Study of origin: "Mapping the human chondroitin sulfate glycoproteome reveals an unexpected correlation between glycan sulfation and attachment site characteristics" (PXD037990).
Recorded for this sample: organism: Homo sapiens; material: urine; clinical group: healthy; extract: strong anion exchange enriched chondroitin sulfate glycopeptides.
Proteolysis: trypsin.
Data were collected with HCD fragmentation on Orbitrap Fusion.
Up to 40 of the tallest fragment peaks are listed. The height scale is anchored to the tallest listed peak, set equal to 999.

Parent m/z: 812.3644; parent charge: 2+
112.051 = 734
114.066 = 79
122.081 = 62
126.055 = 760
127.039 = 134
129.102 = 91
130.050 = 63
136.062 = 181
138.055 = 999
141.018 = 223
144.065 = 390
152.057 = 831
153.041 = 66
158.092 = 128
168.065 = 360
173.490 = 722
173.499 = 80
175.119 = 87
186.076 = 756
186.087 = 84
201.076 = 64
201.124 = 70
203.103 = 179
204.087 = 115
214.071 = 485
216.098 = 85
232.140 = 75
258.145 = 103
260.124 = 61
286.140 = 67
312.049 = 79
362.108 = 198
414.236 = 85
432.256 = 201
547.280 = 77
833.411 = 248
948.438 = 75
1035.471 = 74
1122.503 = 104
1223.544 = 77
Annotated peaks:
y8	833.41
y4	432.26
a2	158.09
y11	1122.50
y1	175.12
b2	186.09
y12	1223.54
y5	547.28
y9	948.44
y2	232.14
y10	1035.47
Matches:
#1 NATNTSSDGTQDSIGR (90%)
Modifications: none
Precursor error: +0.6 ppm
Backbone bonds with an ion: 10 of 15
Termini: one end was not made by the enzyme
Order taken from the database: N1-A2, T3-N4, G9-Q11, S13-I14